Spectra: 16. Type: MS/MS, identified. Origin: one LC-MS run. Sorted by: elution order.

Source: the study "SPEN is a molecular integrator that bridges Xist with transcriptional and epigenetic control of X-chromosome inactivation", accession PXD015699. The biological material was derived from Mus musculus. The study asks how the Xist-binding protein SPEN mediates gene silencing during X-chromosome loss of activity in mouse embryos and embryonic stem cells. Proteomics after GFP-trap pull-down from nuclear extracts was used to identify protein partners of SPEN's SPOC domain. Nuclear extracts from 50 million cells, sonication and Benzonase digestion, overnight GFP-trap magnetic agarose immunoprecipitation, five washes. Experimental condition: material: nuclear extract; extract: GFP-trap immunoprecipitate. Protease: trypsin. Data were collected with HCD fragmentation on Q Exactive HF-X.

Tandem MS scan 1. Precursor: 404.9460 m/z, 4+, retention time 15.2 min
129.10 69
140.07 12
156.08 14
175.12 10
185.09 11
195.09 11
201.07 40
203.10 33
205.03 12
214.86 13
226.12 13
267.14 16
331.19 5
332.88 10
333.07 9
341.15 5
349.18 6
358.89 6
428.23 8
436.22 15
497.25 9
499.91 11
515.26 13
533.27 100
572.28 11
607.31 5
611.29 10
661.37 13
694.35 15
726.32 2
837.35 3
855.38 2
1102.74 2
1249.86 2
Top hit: TEDKNSSGHKPSSSR (prob. 0.99)
Molecular formula: C63H105N23O27
Observed mass: 1615.755 Da
Fragment matches:
129.10 69 unknown
140.07 12 unknown
156.08 14 unknown
175.12 10 y1
185.09 11 internal PS
195.09 11 internal GH
201.07 40 unknown
203.10 33 a2
205.03 12 unknown
214.86 13 unknown
226.12 13 unknown
267.14 16 y5++
331.19 5 y6++
332.88 10 unknown
333.07 9 unknown
341.15 5 unknown
349.18 6 y3
358.89 6 unknown
428.23 8 y8++
436.22 15 y4
497.25 9 unknown
499.91 11 unknown
515.26 13 y10++
533.27 100 y5
572.28 11 y11++
607.31 5 unknown
611.29 10 unknown
661.37 13 y6
694.35 15 unknown
726.32 2 unknown
837.35 3 unknown
855.38 2 unknown
1102.74 2 unknown
1249.86 2 unknown

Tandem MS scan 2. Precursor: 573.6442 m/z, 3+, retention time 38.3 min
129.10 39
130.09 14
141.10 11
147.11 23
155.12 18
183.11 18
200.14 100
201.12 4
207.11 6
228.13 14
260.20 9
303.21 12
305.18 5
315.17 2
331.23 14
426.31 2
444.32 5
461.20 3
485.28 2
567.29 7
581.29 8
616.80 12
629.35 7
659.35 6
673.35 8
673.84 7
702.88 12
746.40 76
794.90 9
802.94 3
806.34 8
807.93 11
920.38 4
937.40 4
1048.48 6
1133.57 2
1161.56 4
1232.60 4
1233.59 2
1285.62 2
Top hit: NISFGRDQDNKIAIK (prob. 0.99)
Molecular formula: C74H123N23O24
Observed mass: 1717.911 Da
Fragment matches:
129.10 39 y1-H2O
130.09 14 y1-NH3
141.10 11 unknown
147.11 23 y1
155.12 18 unknown
183.11 18 internal IS-H2O
200.14 100 a2
201.12 4 internal IS
207.11 6 unknown
228.13 14 b2
260.20 9 y2
303.21 12 unknown
305.18 5 unknown
315.17 2 b3
331.23 14 y3
426.31 2 y4-H2O
444.32 5 y4
461.20 3 unknown
485.28 2 unknown
567.29 7 unknown
581.29 8 unknown
616.80 12 unknown
629.35 7 y11++
659.35 6 unknown
673.35 8 unknown
673.84 7 unknown
702.88 12 y12++
746.40 76 y13++
794.90 9 unknown
802.94 3 y14++
806.34 8 unknown
807.93 11 unknown
920.38 4 unknown
937.40 4 unknown
1048.48 6 unknown
1133.57 2 unknown
1161.56 4 unknown
1232.60 4 unknown
1233.59 2 unknown
1285.62 2 unknown

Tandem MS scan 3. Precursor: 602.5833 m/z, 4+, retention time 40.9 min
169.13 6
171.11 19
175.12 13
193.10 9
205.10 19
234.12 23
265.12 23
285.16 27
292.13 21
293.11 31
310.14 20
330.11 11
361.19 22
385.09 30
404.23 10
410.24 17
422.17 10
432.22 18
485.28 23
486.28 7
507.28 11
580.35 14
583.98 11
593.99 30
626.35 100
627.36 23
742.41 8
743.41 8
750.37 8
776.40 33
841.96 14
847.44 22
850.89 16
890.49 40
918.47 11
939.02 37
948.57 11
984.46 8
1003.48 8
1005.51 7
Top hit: AVNFVPPGANVQHQGQHLRPLK (prob. 0.90)
Molecular formula: C108H171N35O28
Observed mass: 2406.304 Da
Fragment matches:
169.13 6 unknown
171.11 19 b2
175.12 13 unknown
193.10 9 unknown
205.10 19 unknown
234.12 23 unknown
265.12 23 unknown
285.16 27 b3
292.13 21 unknown
293.11 31 unknown
310.14 20 unknown
330.11 11 unknown
361.19 22 internal VNF
385.09 30 unknown
404.23 10 a4
410.24 17 unknown
422.17 10 unknown
432.22 18 b4
485.28 23 unknown
486.28 7 unknown
507.28 11 unknown
580.35 14 unknown
583.98 11 unknown
593.99 30 y16+++
626.35 100 y17+++
627.36 23 unknown
742.41 8 unknown
743.41 8 unknown
750.37 8 b15-NH3++
776.40 33 unknown
841.96 14 y15++
847.44 22 unknown
850.89 16 unknown
890.49 40 y16++
918.47 11 unknown
939.02 37 y17++
948.57 11 y8
984.46 8 unknown
1003.48 8 unknown
1005.51 7 unknown

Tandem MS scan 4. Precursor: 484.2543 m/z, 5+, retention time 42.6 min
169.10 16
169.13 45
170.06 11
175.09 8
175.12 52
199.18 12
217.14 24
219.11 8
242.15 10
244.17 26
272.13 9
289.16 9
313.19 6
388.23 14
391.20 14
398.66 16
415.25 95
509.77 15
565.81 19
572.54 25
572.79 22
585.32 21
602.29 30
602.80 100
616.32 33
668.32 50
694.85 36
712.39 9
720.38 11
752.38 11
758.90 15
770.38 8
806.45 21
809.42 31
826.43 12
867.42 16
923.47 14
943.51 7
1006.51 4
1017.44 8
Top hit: IQAMKPMTKEEWDARQSVIR (prob. 0.90)
Molecular formula: C104H173N31O31S2
Observed mass: 2416.235 Da
Fragment matches:
169.10 16 unknown
169.13 45 unknown
170.06 11 unknown
175.09 8 unknown
175.12 52 y1
199.18 12 unknown
217.14 24 unknown
219.11 8 unknown
242.15 10 b2
244.17 26 unknown
272.13 9 unknown
289.16 9 unknown
313.19 6 b3
388.23 14 unknown
391.20 14 unknown
398.66 16 unknown
415.25 95 y7++
509.77 15 unknown
565.81 19 y9++
572.54 25 unknown
572.79 22 unknown
585.32 21 unknown
602.29 30 unknown
602.80 100 unknown
616.32 33 unknown
668.32 50 unknown
694.85 36 y11++
712.39 9 unknown
720.38 11 unknown
752.38 11 unknown
758.90 15 y12++
770.38 8 unknown
806.45 21 unknown
809.42 31 y13++
826.43 12 unknown
867.42 16 unknown
923.47 14 y15++
943.51 7 unknown
1006.51 4 unknown
1017.44 8 unknown

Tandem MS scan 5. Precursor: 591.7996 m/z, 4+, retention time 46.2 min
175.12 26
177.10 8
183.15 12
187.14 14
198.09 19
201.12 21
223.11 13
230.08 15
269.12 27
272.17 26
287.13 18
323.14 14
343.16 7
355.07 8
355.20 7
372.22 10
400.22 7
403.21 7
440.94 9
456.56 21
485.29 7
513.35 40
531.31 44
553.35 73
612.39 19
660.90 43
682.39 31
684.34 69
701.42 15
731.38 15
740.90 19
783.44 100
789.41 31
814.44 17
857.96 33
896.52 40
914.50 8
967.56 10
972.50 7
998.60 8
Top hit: GSYNDLSFVTHANKEGIPMRK (prob. 0.90)
Molecular formula: C103H162N30O32S
Observed mass: 2363.169 Da
Fragment matches:
175.12 26 unknown
177.10 8 unknown
183.15 12 unknown
187.14 14 unknown
198.09 19 unknown
201.12 21 unknown
223.11 13 unknown
230.08 15 unknown
269.12 27 unknown
272.17 26 unknown
287.13 18 unknown
323.14 14 unknown
343.16 7 unknown
355.07 8 unknown
355.20 7 unknown
372.22 10 unknown
400.22 7 unknown
403.21 7 unknown
440.94 9 unknown
456.56 21 unknown
485.29 7 unknown
513.35 40 unknown
531.31 44 y4
553.35 73 unknown
612.39 19 unknown
660.90 43 unknown
682.39 31 unknown
684.34 69 unknown
701.42 15 y6
731.38 15 unknown
740.90 19 y13++
783.44 100 unknown
789.41 31 unknown
814.44 17 y14++
857.96 33 y15++
896.52 40 unknown
914.50 8 y16++
967.56 10 unknown
972.50 7 unknown
998.60 8 unknown
Likely also present: GASALTEPLAPR/2 at m/z 591.83, with y1 175.12, y2 272.17, b4 287.13, b5 400.22, y5 553.35, y6 682.39, y7 783.44, y8 896.52, y9 967.56

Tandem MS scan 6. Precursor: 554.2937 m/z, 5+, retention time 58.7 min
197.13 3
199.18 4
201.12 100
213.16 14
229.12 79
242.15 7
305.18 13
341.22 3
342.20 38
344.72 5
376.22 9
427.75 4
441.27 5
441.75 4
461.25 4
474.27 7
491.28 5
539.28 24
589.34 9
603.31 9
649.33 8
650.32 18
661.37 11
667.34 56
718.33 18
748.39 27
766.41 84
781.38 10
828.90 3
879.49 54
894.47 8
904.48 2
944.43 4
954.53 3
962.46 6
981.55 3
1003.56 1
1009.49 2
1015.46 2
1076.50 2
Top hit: LQFKDHIVLTVGPDKNPFDEAQQK (prob. 0.90)
Molecular formula: C125H195N33O38
Observed mass: 2766.432 Da
Fragment matches:
197.13 3 unknown
199.18 4 unknown
201.12 100 unknown
213.16 14 unknown
229.12 79 unknown
242.15 7 b2
305.18 13 unknown
341.22 3 unknown
342.20 38 unknown
344.72 5 unknown
376.22 9 unknown
427.75 4 unknown
441.27 5 unknown
441.75 4 b7++
461.25 4 unknown
474.27 7 y4
491.28 5 b8++
539.28 24 unknown
589.34 9 b10-H2O++
603.31 9 y5
649.33 8 unknown
650.32 18 unknown
661.37 11 unknown
667.34 56 unknown
718.33 18 y6
748.39 27 unknown
766.41 84 unknown
781.38 10 unknown
828.90 3 y15-NH3++
879.49 54 unknown
894.47 8 unknown
904.48 2 unknown
944.43 4 unknown
954.53 3 unknown
962.46 6 y8
981.55 3 b8
1003.56 1 unknown
1009.49 2 unknown
1015.46 2 unknown
1076.50 2 y9

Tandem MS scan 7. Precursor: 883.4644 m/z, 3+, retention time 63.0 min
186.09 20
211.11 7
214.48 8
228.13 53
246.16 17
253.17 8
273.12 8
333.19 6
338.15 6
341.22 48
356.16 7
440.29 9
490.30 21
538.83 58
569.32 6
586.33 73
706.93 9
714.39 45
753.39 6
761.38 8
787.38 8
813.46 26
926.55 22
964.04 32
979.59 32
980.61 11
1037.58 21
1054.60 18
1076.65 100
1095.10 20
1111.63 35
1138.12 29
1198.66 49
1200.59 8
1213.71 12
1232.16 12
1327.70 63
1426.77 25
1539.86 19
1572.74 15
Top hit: ANSTSNFSQALDKAHPPPLLLAEAR (prob. 0.90)
Molecular formula: C116H186N34O37
Observed mass: 2647.371 Da
Fragment matches:
186.09 20 b2
211.11 7 unknown
214.48 8 unknown
228.13 53 unknown
246.16 17 y2
253.17 8 unknown
273.12 8 b3
333.19 6 unknown
338.15 6 unknown
341.22 48 unknown
356.16 7 b4-H2O
440.29 9 unknown
490.30 21 y9++
538.83 58 y10++
569.32 6 unknown
586.33 73 unknown
706.93 9 y13++
714.39 45 unknown
753.39 6 unknown
761.38 8 unknown
787.38 8 unknown
813.46 26 unknown
926.55 22 unknown
964.04 32 y18++
979.59 32 y9
980.61 11 unknown
1037.58 21 y19++
1054.60 18 unknown
1076.65 100 y10
1095.10 20 unknown
1111.63 35 unknown
1138.12 29 y21++
1198.66 49 unknown
1200.59 8 unknown
1213.71 12 y11
1232.16 12 y23++
1327.70 63 unknown
1426.77 25 unknown
1539.86 19 unknown
1572.74 15 b15

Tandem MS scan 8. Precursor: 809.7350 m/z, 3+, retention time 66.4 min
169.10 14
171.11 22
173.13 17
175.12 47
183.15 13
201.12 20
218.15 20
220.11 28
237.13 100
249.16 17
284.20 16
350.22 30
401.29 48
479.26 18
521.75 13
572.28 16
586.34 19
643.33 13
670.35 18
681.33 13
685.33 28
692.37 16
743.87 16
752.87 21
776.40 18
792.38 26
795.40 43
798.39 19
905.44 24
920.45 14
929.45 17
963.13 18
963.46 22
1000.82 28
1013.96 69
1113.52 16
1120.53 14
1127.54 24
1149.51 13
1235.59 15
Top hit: VAGRADDETETTFSRFQDLLR (prob. 0.90)
Molecular formula: C103H163N31O37
Observed mass: 2426.183 Da
Fragment matches:
169.10 14 unknown
171.11 22 b2
173.13 17 unknown
175.12 47 y1
183.15 13 unknown
201.12 20 unknown
218.15 20 unknown
220.11 28 unknown
237.13 100 unknown
249.16 17 unknown
284.20 16 unknown
350.22 30 unknown
401.29 48 y3
479.26 18 unknown
521.75 13 unknown
572.28 16 unknown
586.34 19 unknown
643.33 13 unknown
670.35 18 unknown
681.33 13 unknown
685.33 28 b7
692.37 16 y11++
743.87 16 unknown
752.87 21 unknown
776.40 18 unknown
792.38 26 unknown
795.40 43 unknown
798.39 19 unknown
905.44 24 unknown
920.45 14 y15-H2O++
929.45 17 y15++
963.13 18 unknown
963.46 22 unknown
1000.82 28 unknown
1013.96 69 b18++
1113.52 16 unknown
1120.53 14 y19-NH3++
1127.54 24 unknown
1149.51 13 unknown
1235.59 15 unknown

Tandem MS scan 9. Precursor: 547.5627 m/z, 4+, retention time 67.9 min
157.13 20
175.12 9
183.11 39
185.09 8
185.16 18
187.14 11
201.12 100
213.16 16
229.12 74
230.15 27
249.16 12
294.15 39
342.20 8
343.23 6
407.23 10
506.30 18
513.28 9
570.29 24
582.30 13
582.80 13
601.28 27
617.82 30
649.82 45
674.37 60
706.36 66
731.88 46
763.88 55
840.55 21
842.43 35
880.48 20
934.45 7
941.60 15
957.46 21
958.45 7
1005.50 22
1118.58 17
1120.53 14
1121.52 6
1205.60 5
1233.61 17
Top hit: KLDEDLQLYQTPLELKLK (prob. 0.90)
Molecular formula: C100H167N23O31
Observed mass: 2186.222 Da
Fragment matches:
157.13 20 unknown
175.12 9 unknown
183.11 39 unknown
185.09 8 unknown
185.16 18 unknown
187.14 11 unknown
201.12 100 unknown
213.16 16 unknown
229.12 74 unknown
230.15 27 unknown
249.16 12 unknown
294.15 39 unknown
342.20 8 unknown
343.23 6 unknown
407.23 10 unknown
506.30 18 unknown
513.28 9 unknown
570.29 24 unknown
582.30 13 unknown
582.80 13 unknown
601.28 27 b5
617.82 30 unknown
649.82 45 unknown
674.37 60 unknown
706.36 66 unknown
731.88 46 unknown
763.88 55 unknown
840.55 21 y7
842.43 35 b7
880.48 20 unknown
934.45 7 unknown
941.60 15 y8
957.46 21 unknown
958.45 7 unknown
1005.50 22 unknown
1118.58 17 b9
1120.53 14 unknown
1121.52 6 unknown
1205.60 5 unknown
1233.61 17 unknown

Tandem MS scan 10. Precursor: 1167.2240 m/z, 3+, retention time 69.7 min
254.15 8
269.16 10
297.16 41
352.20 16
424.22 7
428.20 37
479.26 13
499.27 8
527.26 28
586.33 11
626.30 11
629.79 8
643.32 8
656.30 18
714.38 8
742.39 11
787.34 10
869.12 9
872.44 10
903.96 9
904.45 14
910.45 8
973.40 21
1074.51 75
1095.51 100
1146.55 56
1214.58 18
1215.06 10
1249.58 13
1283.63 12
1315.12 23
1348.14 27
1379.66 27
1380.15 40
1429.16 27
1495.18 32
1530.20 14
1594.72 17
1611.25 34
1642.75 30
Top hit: SKPGAAMVEMADGYAVDRAITHLNNNFM(+15.99)FGQK (prob. 0.90)
Molecular formula: C151H235N43O47S3
Observed mass: 3498.650 Da
Fragment matches:
254.15 8 unknown
269.16 10 unknown
297.16 41 internal PGAA
352.20 16 b4-H2O
424.22 7 b5-NH3
428.20 37 internal PGAAM
479.26 13 y4
499.27 8 unknown
527.26 28 internal PGAAMV
586.33 11 unknown
626.30 11 y5
629.79 8 unknown
643.32 8 b7
656.30 18 unknown
714.38 8 unknown
742.39 11 b8
787.34 10 unknown
869.12 9 unknown
872.44 10 unknown
903.96 9 y15++
904.45 14 y15++ M+1
910.45 8 unknown
973.40 21 unknown
1074.51 75 unknown
1095.51 100 y30+++
1146.55 56 unknown
1214.58 18 unknown
1215.06 10 unknown
1249.58 13 y22++
1283.63 12 unknown
1315.12 23 y23++
1348.14 27 unknown
1379.66 27 y24++
1380.15 40 unknown
1429.16 27 y25++
1495.18 32 unknown
1530.20 14 y27++
1594.72 17 unknown
1611.25 34 unknown
1642.75 30 y30++

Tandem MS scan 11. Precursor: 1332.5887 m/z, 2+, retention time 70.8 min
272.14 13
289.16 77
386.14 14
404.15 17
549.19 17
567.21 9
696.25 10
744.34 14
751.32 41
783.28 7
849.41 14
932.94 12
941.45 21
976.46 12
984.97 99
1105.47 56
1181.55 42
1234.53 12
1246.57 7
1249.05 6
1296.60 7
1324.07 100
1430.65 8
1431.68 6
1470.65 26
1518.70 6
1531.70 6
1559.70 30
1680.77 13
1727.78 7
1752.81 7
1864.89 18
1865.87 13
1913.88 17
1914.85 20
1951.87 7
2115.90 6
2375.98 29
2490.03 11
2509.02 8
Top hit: (+42.01)-METYESPSPLPREPAGEAMMENR (prob. 0.99)
Molecular formula: C111H174N30O40S3
Observed mass: 2663.163 Da
Fragment matches:
272.14 13 y2-NH3
289.16 77 y2
386.14 14 b3-H2O
404.15 17 b3
549.19 17 b4-H2O
567.21 9 b4
696.25 10 b5
744.34 14 y13++
751.32 41 y6
783.28 7 b6
849.41 14 y15++
932.94 12 y17-NH3++
941.45 21 y17++
976.46 12 y18-NH3++
984.97 99 y18++
1105.47 56 y10
1181.55 42 y21++
1234.53 12 y11
1246.57 7 unknown
1249.05 6 unknown
1296.60 7 unknown
1324.07 100 precursor-NH3++
1430.65 8 b12
1431.68 6 unknown
1470.65 26 y13-NH3
1518.70 6 unknown
1531.70 6 a13
1559.70 30 b13
1680.77 13 y15-NH3
1727.78 7 b15
1752.81 7 unknown
1864.89 18 y17-NH3
1865.87 13 unknown
1913.88 17 b17
1914.85 20 unknown
1951.87 7 y18-NH3
2115.90 6 b19
2375.98 29 b21
2490.03 11 b22
2509.02 8 unknown

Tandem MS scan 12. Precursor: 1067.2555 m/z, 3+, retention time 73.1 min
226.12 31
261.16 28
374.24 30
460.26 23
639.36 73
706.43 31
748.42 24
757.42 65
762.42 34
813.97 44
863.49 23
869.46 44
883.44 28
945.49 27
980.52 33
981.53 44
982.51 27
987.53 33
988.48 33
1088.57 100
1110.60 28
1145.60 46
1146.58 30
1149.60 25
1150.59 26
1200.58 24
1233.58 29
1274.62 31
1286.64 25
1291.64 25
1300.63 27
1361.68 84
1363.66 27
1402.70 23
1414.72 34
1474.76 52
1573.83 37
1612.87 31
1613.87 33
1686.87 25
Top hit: IYSLREPQTPTKVIVLSEAEEESLILNK (prob. 0.90)
Molecular formula: C143H239N35O47
Observed mass: 3198.745 Da
Fragment matches:
226.12 31 internal PQ
261.16 28 y2
374.24 30 y3
460.26 23 unknown
639.36 73 unknown
706.43 31 unknown
748.42 24 b13-H2O++
757.42 65 b13++
762.42 34 b6
813.97 44 b14++
863.49 23 b15++
869.46 44 unknown
883.44 28 unknown
945.49 27 unknown
980.52 33 unknown
981.53 44 unknown
982.51 27 unknown
987.53 33 b8
988.48 33 unknown
1088.57 100 b9
1110.60 28 unknown
1145.60 46 y10
1146.58 30 unknown
1149.60 25 unknown
1150.59 26 unknown
1200.58 24 unknown
1233.58 29 unknown
1274.62 31 y11
1286.64 25 unknown
1291.64 25 unknown
1300.63 27 unknown
1361.68 84 y12
1363.66 27 unknown
1402.70 23 unknown
1414.72 34 unknown
1474.76 52 y13
1573.83 37 y14
1612.87 31 unknown
1613.87 33 unknown
1686.87 25 unknown

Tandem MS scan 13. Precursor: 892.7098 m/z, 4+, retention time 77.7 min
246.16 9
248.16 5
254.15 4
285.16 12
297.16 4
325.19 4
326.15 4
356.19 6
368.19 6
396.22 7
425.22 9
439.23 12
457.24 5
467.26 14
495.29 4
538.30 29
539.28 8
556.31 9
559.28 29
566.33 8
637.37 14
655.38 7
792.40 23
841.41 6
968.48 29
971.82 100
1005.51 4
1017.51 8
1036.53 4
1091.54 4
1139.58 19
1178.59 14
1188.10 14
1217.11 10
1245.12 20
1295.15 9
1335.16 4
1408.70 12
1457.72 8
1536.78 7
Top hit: AAAAATVVPPMVGGPPFVGPVGFGPADRGHLDSPEAR (prob. 0.90)
Molecular formula: C160H247N45O46S
Observed mass: 3566.810 Da
Fragment matches:
246.16 9 y2
248.16 5 unknown
254.15 4 internal VGP
285.16 12 b4
297.16 4 unknown
325.19 4 unknown
326.15 4 internal PPM
356.19 6 b5
368.19 6 unknown
396.22 7 unknown
425.22 9 internal VPPM
439.23 12 b6-H2O
457.24 5 b6
467.26 14 unknown
495.29 4 unknown
538.30 29 b7-H2O
539.28 8 unknown
556.31 9 b7
559.28 29 y5
566.33 8 unknown
637.37 14 b8-H2O
655.38 7 b8
792.40 23 y23+++
841.41 6 y16++
968.48 29 unknown
971.82 100 y29+++
1005.51 4 unknown
1017.51 8 y20++
1036.53 4 unknown
1091.54 4 unknown
1139.58 19 y22++
1178.59 14 unknown
1188.10 14 y23++
1217.11 10 unknown
1245.12 20 y25++
1295.15 9 unknown
1335.16 4 unknown
1408.70 12 y28++
1457.72 8 unknown
1536.78 7 unknown

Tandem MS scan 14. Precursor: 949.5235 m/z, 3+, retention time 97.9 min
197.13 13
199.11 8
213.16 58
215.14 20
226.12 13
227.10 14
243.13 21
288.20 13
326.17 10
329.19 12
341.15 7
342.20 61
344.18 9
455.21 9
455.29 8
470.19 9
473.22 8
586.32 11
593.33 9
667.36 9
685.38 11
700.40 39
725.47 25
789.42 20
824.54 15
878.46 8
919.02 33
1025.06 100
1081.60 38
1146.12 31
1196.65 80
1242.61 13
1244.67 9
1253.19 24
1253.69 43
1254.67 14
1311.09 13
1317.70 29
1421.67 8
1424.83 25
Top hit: VLEITELPDGITRVEAEKLFGELFK (prob. 0.90)
Molecular formula: C131H212N30O40
Observed mass: 2845.549 Da
Fragment matches:
197.13 13 internal IT-H2O
199.11 8 unknown
213.16 58 b2
215.14 20 internal IT
226.12 13 unknown
227.10 14 unknown
243.13 21 internal LE
288.20 13 unknown
326.17 10 internal LPD
329.19 12 unknown
341.15 7 unknown
342.20 61 b3
344.18 9 internal EIT
455.21 9 internal ELPD
455.29 8 b4
470.19 9 unknown
473.22 8 internal EITE
586.32 11 unknown
593.33 9 y5
667.36 9 b6-H2O
685.38 11 b6
700.40 39 unknown
725.47 25 unknown
789.42 20 unknown
824.54 15 unknown
878.46 8 unknown
919.02 33 y16++
1025.06 100 y18++
1081.60 38 y19++
1146.12 31 y20++
1196.65 80 y21++
1242.61 13 unknown
1244.67 9 y22-NH3++
1253.19 24 y22++
1253.69 43 y22++ M+1
1254.67 14 unknown
1311.09 13 unknown
1317.70 29 y23++
1421.67 8 unknown
1424.83 25 unknown
Likely also present: VSDKVM(+15.99)IPQDEYPEINFVGLLIGPR/3 at m/z 949.16, with y3 329.19, y7 725.47, b7 789.42, y8 824.54, b12 1421.67, y13 1424.83

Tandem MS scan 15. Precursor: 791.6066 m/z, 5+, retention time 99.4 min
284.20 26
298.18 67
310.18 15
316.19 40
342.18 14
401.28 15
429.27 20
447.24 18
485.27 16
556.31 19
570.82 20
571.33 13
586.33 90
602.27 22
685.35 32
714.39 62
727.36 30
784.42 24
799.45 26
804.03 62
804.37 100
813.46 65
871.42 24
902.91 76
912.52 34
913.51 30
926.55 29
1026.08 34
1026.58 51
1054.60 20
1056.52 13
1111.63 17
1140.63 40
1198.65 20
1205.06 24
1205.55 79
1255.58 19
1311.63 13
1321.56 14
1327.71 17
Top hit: NINITKDLLDLLVEAKQEVPSWLENM(+15.99)AFEHHYK (prob. 0.90)
Molecular formula: C179H277N45O54S
Observed mass: 3952.997 Da
Fragment matches:
284.20 26 unknown
298.18 67 unknown
310.18 15 y2
316.19 40 unknown
342.18 14 b3
401.28 15 unknown
429.27 20 unknown
447.24 18 y3
485.27 16 internal KQEV
556.31 19 b5
570.82 20 b10++
571.33 13 unknown
586.33 90 unknown
602.27 22 y14+++
685.35 32 unknown
714.39 62 unknown
727.36 30 unknown
784.42 24 unknown
799.45 26 unknown
804.03 62 unknown
804.37 100 unknown
813.46 65 unknown
871.42 24 unknown
902.91 76 y14++
912.52 34 b8
913.51 30 unknown
926.55 29 unknown
1026.08 34 b18++
1026.58 51 b18++ M+1
1054.60 20 unknown
1056.52 13 unknown
1111.63 17 unknown
1140.63 40 b10
1198.65 20 unknown
1205.06 24 unknown
1205.55 79 unknown
1255.58 19 unknown
1311.63 13 unknown
1321.56 14 y10
1327.71 17 unknown

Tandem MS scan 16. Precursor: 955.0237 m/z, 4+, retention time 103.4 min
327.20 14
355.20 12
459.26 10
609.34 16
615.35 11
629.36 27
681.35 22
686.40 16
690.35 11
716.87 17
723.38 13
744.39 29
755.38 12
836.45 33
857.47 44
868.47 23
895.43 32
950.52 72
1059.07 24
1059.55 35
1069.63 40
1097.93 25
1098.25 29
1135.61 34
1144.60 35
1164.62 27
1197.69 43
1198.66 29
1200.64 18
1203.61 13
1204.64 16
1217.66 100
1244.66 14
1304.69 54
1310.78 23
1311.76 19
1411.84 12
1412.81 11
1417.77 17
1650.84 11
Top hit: INVSLGKEGIEETAERLQTTVHTLQVIIDGLSQPK (prob. 0.90)
Molecular formula: C166H282N46O56
Observed mass: 3816.066 Da
Fragment matches:
327.20 14 b3
355.20 12 y3-NH3
459.26 10 y4
609.34 16 unknown
615.35 11 unknown
629.36 27 y6
681.35 22 unknown
686.40 16 unknown
690.35 11 unknown
716.87 17 unknown
723.38 13 unknown
744.39 29 y7
755.38 12 unknown
836.45 33 b23+++
857.47 44 y8
868.47 23 unknown
895.43 32 unknown
950.52 72 precursor-H2O++++
1059.07 24 unknown
1059.55 35 unknown
1069.63 40 y10
1097.93 25 unknown
1098.25 29 unknown
1135.61 34 unknown
1144.60 35 unknown
1164.62 27 unknown
1197.69 43 y11
1198.66 29 unknown
1200.64 18 unknown
1203.61 13 unknown
1204.64 16 unknown
1217.66 100 unknown
1244.66 14 unknown
1304.69 54 unknown
1310.78 23 y12
1311.76 19 unknown
1411.84 12 unknown
1412.81 11 unknown
1417.77 17 unknown
1650.84 11 unknown